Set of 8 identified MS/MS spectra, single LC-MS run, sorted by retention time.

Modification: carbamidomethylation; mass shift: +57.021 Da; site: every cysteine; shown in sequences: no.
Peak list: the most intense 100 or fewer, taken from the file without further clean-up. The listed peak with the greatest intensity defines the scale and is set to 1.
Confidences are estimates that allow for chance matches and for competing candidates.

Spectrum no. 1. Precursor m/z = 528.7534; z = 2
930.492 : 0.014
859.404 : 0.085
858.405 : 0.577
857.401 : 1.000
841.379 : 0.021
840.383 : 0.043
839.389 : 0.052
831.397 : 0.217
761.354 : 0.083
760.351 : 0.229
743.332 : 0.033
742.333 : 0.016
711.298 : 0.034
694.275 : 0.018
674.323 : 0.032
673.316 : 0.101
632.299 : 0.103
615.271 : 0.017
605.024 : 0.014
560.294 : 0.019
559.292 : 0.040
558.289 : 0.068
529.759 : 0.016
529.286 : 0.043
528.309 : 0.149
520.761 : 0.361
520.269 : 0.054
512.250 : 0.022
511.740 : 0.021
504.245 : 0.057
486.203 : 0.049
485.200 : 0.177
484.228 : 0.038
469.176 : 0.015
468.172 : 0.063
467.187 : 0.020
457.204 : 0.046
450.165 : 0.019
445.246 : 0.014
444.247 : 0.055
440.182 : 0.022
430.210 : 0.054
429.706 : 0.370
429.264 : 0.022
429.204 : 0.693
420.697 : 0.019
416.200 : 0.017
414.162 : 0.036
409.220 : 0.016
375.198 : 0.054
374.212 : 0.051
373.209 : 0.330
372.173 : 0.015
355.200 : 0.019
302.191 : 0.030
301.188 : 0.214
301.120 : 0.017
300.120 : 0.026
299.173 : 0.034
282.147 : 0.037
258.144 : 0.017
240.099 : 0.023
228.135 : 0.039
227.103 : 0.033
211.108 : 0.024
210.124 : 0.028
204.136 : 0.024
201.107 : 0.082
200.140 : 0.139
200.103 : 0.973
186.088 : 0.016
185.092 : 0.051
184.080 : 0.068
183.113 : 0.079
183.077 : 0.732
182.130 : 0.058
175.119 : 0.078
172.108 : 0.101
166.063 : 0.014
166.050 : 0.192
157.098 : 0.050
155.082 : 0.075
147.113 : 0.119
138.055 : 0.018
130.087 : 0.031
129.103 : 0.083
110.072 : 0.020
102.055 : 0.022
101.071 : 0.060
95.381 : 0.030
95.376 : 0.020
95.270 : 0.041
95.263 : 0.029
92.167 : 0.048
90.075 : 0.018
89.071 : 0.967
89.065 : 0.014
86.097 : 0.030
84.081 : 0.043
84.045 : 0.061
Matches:
  AQPSDNAPEK - 0.99
Modified residues: none | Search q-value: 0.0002 | Taxon: Mus musculus | Precursor neutral mass: 1055.492 Da | Residues whose order the peaks leave open: A1-Q2, P8-E9
Fragment assignments: 857.401 y8, 200.103 b2, 183.077 b2-NH3, 429.204 y8++, 858.405 y8 isotope, 429.706 y8++ isotope, 373.209 y3, 760.351 y7, 485.200 internal-PSDNA, 147.113 y1, 172.108 a2, 673.316 y6, 859.404 y8 2nd isotope, 761.354 y7 isotope, 129.103 y1-H2O, 201.107 b2 isotope, 184.080 b2-NH3 isotope, 558.289 y5, 84.045 imm E-H2O, 101.071 imm Q, 444.247 y4, 430.210 y8++ 2nd isotope, 839.389 y8-H2O, 374.212 y3 isotope, 185.092 internal-PS, 157.098 internal-PS-CO, 486.203 internal-PSDNA isotope, 84.081 imm K-NH3, 559.292 y5 isotope, 484.228 y9-H2O++, 414.162 internal-PSDN, 227.103 internal-PE, 674.323 y6 isotope, 130.087 y1-NH3, 300.120 internal-PSD, 102.055 imm E, 355.200 y3-H2O, 560.294 y5 2nd isotope, 258.144 y2-H2O, 186.088 internal-NA, 742.333 y7-H2O

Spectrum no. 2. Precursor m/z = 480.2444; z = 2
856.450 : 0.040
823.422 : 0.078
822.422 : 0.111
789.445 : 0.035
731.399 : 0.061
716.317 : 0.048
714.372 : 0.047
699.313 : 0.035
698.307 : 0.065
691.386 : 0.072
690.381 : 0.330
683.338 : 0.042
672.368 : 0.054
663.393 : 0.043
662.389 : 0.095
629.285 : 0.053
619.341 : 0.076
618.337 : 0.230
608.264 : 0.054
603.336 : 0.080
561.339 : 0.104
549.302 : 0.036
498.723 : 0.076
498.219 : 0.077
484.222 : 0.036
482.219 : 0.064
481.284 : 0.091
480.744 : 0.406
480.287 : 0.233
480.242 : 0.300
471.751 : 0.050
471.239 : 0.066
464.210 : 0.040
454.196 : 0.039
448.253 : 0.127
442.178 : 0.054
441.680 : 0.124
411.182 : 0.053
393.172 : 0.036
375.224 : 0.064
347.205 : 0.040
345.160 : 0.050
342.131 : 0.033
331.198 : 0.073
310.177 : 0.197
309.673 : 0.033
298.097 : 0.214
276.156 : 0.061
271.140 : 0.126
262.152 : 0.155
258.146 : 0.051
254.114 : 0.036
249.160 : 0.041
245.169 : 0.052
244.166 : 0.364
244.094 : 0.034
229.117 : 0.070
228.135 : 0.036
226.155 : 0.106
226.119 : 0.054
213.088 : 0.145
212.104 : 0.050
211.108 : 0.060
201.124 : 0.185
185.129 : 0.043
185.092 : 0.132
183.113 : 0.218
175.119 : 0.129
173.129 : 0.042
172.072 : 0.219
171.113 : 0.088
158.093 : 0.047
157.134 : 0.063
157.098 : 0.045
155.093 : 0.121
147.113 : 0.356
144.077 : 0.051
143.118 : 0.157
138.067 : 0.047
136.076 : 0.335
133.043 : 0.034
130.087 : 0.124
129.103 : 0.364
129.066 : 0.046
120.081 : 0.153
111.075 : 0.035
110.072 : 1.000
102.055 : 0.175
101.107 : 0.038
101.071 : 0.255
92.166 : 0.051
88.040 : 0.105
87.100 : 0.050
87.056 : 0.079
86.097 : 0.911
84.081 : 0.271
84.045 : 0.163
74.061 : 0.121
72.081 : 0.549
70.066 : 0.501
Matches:
  HCLAFSPK - 0.99
Modified residues: only the fixed ones | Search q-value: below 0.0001 | Taxon: Mus musculus | Precursor neutral mass: 958.474 Da | Residues whose order the peaks leave open: none
Fragment assignments: 110.072 imm H, 86.097 imm L/I, 70.066 imm P, 244.166 y2, 129.103 y1-H2O, 147.113 y1, 480.242 parent++, 84.081 imm K-NH3, 298.097 b2, 120.081 imm F, 130.087 y1-NH3, 822.422 y7, 226.155 y2-H2O, 662.389 y6, 823.422 y7 isotope, 331.198 y3, 471.239 parent-H2O++, 698.307 b6-H2O, 482.219 b4, 629.285 b5, 411.182 b3, 245.169 y2 isotope, 345.160 internal-CLA, 87.100 imm L/I isotope, 716.317 b6, 663.393 y6 isotope, 464.210 b4-H2O, 101.107 imm K, 393.172 b3-H2O, 549.302 y5, 111.075 imm H isotope, 699.313 b6-H2O isotope, 133.043 imm C(cam)
Further peaks fit a co-eluting peptide: NGVELTATR [z=2] - 172.072 b2, 175.119 y1, 271.140 b3, 347.205 y3, 448.253 y4, 561.339 y5, 690.381 y6, 789.445 y7

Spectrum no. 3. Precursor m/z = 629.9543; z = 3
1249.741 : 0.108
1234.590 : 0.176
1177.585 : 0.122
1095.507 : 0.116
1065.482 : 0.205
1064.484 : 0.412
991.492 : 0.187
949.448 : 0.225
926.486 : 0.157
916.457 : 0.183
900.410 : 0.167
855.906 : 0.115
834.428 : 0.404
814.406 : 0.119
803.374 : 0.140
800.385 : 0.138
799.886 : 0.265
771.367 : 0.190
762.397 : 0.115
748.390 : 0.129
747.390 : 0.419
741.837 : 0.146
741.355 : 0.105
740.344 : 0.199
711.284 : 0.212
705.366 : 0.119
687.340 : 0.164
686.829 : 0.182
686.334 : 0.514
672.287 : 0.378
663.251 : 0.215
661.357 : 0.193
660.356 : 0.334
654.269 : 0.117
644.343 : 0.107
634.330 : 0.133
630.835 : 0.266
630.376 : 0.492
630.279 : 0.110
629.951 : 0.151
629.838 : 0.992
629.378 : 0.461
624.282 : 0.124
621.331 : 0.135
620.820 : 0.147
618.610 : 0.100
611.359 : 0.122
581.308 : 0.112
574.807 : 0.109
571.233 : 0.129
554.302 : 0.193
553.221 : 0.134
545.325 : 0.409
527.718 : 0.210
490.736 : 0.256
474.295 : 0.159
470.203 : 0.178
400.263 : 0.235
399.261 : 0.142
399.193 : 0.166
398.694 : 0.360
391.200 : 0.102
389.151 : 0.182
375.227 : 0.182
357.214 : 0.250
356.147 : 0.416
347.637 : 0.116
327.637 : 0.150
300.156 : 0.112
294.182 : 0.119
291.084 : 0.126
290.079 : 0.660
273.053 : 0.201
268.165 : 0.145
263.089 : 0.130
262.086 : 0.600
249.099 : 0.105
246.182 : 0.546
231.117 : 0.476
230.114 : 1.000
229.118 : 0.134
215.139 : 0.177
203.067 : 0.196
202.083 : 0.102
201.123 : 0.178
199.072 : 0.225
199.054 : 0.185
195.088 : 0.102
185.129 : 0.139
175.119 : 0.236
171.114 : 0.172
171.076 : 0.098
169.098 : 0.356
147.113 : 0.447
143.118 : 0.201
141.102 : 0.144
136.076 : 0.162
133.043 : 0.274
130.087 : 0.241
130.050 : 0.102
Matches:
  CEVQHGIDDSSDAVEVK - 0.99
Modified residues: only the fixed ones | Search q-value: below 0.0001 | Taxon: Mus musculus | Precursor neutral mass: 1886.841 Da | Residues whose order the peaks leave open: C1-E2
Fragment assignments: 290.079 b2, 262.086 a2, 246.182 y2, 686.334 y13++, 147.113 y1, 747.390 y7, 356.147 b6++, 1064.484 y10, 545.325 y5, 834.428 y8, 660.356 y6, 133.043 a1, 799.886 y15++, 357.214 y3-H2O, 130.087 y1-NH3, 949.448 y9, 663.251 b12-H2O++, 711.284 b6, 527.718 b9++, 1065.482 y10 isotope, 143.118 internal-GI-CO, 203.067 internal-DS, 661.357 y6 isotope, 375.227 y3, 389.151 b3, 470.203 b8++, 201.123 internal-EV-CO, 1234.590 y12, 171.114 internal-GI, 474.295 y4, 629.951 parent+++, 327.637 b5++, 741.837 y14-NH3++, 800.385 y15++ isotope, 229.118 internal-EV, 263.089 a2 isotope, 571.233 b10++, 748.390 y7 isotope, 291.084 b2 isotope, 624.282 parent-NH3+++, 654.269 b5, 347.637 b6-NH3++, 855.906 y16-NH3++, 300.156 internal-AVE, 195.088 internal-HG

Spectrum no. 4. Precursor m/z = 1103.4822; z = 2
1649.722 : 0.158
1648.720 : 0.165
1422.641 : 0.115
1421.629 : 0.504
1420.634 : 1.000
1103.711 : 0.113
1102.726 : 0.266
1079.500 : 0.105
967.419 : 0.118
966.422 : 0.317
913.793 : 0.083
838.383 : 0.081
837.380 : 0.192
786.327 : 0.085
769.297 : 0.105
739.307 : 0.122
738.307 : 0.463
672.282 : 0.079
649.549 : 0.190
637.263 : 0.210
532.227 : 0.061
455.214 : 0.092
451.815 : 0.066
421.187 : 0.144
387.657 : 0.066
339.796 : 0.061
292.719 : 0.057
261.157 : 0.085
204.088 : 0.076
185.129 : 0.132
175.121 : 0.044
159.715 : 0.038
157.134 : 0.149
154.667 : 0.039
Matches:
  AIEDEGGNPDEIEVTSECNK - 0.99
Modified residues: only the fixed ones | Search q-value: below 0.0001 | Taxon: Mus musculus | Precursor neutral mass: 2204.950 Da | Residues whose order the peaks leave open: A1-I2, E3-E5, P9-E11, S16-E17, N19-K20
Fragment assignments: 1420.634 y12, 1421.629 y12 isotope, 738.307 y6, 966.422 y8, 637.263 y5, 837.380 y7, 1648.720 y15, 1649.722 y15 isotope, 157.134 a2, 421.187 y3, 185.129 b2, 739.307 y6 isotope, 967.419 y8 isotope, 1422.641 y12 2nd isotope, 769.297 b8-NH3, 1079.500 y9, 455.214 internal-PDEI, 261.157 y2, 786.327 b8, 838.383 y7 isotope, 672.282 b7

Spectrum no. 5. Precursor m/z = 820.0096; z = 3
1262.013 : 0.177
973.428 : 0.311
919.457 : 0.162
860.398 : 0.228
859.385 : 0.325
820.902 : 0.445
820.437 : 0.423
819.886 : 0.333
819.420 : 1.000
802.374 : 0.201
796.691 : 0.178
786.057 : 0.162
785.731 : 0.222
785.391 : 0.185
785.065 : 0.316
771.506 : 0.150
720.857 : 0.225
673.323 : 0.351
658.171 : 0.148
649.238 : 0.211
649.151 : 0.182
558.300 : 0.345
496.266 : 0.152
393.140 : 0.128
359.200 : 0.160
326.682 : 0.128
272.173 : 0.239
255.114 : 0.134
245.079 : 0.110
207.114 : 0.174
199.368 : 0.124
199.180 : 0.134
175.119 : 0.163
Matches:
  AYMQGEVEFEDGENGEDGAASPR - 0.90
Modified residues: none | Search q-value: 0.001 | Taxon: Mus musculus | Precursor neutral mass: 2457.007 Da | Residues whose order the peaks leave open: A1-E13, G18-A20
Fragment assignments: 673.323 y7, 558.300 y6, 859.385 y9, 973.428 y10, 272.173 y2, 802.374 y8, 207.114 a2, 175.119 y1, 359.200 y3

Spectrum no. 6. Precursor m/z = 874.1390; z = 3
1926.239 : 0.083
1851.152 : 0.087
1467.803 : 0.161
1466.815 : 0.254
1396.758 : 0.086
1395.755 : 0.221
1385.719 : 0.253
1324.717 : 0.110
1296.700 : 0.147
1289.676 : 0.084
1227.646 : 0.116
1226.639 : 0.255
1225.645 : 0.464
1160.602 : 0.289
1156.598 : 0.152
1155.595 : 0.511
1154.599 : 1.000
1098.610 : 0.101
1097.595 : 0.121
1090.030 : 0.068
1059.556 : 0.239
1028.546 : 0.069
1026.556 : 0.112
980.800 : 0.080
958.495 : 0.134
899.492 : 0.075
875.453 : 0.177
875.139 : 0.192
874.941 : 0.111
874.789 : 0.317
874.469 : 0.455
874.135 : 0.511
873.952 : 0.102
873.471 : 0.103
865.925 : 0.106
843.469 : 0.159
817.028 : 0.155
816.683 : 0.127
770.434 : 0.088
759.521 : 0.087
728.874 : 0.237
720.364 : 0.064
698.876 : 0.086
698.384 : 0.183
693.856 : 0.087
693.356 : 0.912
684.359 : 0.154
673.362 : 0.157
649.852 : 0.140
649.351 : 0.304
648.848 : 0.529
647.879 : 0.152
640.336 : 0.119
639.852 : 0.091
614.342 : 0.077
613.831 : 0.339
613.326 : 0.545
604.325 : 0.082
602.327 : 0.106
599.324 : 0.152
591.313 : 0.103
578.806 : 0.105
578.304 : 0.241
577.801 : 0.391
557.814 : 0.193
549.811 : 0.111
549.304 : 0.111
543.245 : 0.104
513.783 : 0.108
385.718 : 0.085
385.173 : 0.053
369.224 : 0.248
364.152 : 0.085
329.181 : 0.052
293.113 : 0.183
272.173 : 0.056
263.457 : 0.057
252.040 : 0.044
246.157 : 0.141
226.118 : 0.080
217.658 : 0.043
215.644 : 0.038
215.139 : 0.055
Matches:
  VGSSLRPSLEAQAVAPSAEWSKPPR - 0.90
Modified residues: none | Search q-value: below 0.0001 | Taxon: Mus musculus | Precursor neutral mass: 2619.395 Da | Residues whose order the peaks leave open: V1-E10, P16-E19, W20-K22, P24-R25
Fragment assignments: 1154.599 y10, 613.326 b12++, 648.848 b13++, 874.135 parent+++, 1155.595 y10 isotope, 1225.645 b12, 874.469 parent+++ isotope, 577.801 y10++, 613.831 b12++ isotope, 649.351 b13++ isotope, 1226.639 b12 isotope, 1466.815 b15, 369.224 y3, 578.304 y10++ isotope, 1395.755 b14, 698.384 b14++, 1156.598 y10 2nd isotope, 1296.700 b13, 649.852 b13++ 2nd isotope, 1097.595 b11, 640.336 b13-NH3++, 1227.646 b12 2nd isotope, 1026.556 b10, 549.304 b11++, 1324.717 y12, 513.783 b10++, 578.806 y10++ 2nd isotope, 639.852 b13-H2O++, 770.434 y6, 1396.758 b14 isotope, 385.718 y6++, 604.325 b12-H2O++, 226.118 b3-H2O, 272.173 y2, 385.173 internal-PSAE

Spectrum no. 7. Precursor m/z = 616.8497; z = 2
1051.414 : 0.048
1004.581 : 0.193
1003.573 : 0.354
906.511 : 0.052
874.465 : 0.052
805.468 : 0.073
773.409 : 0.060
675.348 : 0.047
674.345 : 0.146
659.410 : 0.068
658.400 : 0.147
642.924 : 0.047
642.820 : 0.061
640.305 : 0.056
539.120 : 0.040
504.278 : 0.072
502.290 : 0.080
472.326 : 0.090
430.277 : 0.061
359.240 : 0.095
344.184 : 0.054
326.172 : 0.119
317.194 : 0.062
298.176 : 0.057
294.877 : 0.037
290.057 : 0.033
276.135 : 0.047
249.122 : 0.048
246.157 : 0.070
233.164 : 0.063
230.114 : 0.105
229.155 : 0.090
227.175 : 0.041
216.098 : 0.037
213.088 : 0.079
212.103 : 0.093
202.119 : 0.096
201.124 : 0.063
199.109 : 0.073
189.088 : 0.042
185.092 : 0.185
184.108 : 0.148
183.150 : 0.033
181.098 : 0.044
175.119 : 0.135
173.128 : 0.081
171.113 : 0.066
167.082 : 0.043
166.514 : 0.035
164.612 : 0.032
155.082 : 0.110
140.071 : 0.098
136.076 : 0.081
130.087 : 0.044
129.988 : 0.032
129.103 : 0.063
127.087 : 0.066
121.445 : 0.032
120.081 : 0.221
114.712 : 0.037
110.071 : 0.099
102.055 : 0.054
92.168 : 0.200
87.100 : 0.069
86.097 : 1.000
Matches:
  QTPTFWILAR - 0.99
Modified residues: none | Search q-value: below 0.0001 | Taxon: Mus musculus | Precursor neutral mass: 1231.685 Da | Residues whose order the peaks leave open: Q1-T2
Fragment assignments: 86.097 imm L/I, 1003.573 y8, 120.081 imm F, 1004.581 y8 isotope, 658.400 y5, 175.119 y1, 230.114 b2, 202.119 a2, 359.240 y3, 212.103 b2-H2O, 472.326 y4, 502.290 y8++, 213.088 b2-NH3, 199.109 internal-TP, 805.468 y6, 246.157 y2, 87.100 imm L/I isotope, 171.113 internal-TP-CO, 906.511 y7, 249.122 internal-TF, 181.098 internal-TP-H2O, 227.175 internal-IL

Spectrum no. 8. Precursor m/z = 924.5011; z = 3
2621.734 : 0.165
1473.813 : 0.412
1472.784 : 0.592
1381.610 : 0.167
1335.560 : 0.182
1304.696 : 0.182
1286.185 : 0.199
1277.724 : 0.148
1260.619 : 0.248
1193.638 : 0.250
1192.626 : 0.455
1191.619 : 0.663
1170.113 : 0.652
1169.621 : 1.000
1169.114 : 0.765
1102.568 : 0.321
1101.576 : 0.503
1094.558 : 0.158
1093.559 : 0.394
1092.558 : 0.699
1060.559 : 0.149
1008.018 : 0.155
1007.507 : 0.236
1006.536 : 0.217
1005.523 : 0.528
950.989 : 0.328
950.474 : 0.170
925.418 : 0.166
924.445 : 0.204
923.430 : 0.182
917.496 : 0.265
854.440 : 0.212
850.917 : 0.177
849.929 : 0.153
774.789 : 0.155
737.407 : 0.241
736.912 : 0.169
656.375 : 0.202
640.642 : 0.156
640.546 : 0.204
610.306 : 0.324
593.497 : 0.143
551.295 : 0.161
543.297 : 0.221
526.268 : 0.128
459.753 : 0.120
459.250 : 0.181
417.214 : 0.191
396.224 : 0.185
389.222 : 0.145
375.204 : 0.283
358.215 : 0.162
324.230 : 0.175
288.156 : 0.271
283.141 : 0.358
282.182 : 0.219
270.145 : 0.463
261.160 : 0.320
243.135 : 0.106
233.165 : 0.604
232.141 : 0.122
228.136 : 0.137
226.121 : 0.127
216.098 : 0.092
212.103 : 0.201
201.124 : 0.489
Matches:
  SLSFPILNPALSQSSQPSPPLPGSHGR - 0.90
Modified residues: none | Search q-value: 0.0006 | Taxon: Mus musculus | Precursor neutral mass: 2770.481 Da | Residues whose order the peaks leave open: S1-L2, P5-L7, P9-Q16, P17-S18, P19-L21, P22-H25, G26-R27
Fragment assignments: 1169.621 y23++ isotope, 1169.114 y23++, 1170.113 y23++ 2nd isotope, 1101.576 y11, 201.124 b2, 270.145 b3-H2O, 283.141 internal-NPA, 610.306 y6, 288.156 b3, 917.496 y9, 1007.507 y20++, 282.182 internal-PAL, 1286.185 y25++, 417.214 b4-H2O, 396.224 internal-LNPA, 459.250 y9++, 324.230 internal-PIL, 950.474 y19++, 358.215 internal-FPI, 551.295 y11++, 1008.018 y20++ isotope, 232.141 y2, 459.753 y9++ isotope

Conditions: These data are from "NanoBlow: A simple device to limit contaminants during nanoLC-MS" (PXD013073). The material is from Mus musculus. Whole mouse brain lysed in SDC, reduced/alkylated, trypsin digested, HLB-SPE cleanup; Easy-nLC 1000 with 7 cm C18-AQ column, 12 or 120 min gradients, Q Exactive positive mode, top-15 DDA HCD. Recorded for this sample: material: brain tryptic digest; dose: 100 ng peptide injected. Proteins were cut into peptides with trypsin. The instrument was Q Exactive, and the fragmentation method was HCD.